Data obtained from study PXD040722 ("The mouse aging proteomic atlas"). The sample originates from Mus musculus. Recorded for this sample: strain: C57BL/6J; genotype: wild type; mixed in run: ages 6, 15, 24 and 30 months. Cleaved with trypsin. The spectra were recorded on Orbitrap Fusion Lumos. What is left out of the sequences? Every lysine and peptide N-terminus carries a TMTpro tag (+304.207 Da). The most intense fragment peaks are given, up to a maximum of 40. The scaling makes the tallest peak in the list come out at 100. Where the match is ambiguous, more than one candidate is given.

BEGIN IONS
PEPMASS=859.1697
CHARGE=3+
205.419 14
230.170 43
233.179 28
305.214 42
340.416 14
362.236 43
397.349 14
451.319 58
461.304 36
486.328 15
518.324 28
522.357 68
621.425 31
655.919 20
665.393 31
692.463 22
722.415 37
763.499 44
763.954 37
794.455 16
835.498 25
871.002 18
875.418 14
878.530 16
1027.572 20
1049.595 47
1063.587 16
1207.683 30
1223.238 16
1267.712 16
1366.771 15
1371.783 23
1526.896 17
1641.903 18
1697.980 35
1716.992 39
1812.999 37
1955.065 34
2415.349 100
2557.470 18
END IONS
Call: GVGFGLVDSEKDAAVAK
Probability correct: 0.99
PTMs: only the fixed ones
Error: +1.3 ppm
From protein: Calsequestrin-1 (Casq1, O09165)
Location: 103-119
Residues the ladder does not order: V7-D8, S9-E10
Fragment assignments:
451.319  y1+
522.357  y2+
621.425  y3+
692.463  y4+
763.499  y5+
878.530  y6+
655.919  y7++
1526.896  y9+
763.954  y9++
871.002  y11++
362.236  b1+
461.304  b2+
518.324  b3+
665.393  b4+
722.415  b5+
835.498  b6+
1049.595  b8+
1697.980  b11+
1812.999  b12+
1955.065  b14+
1027.572  b15++
305.214  whole tag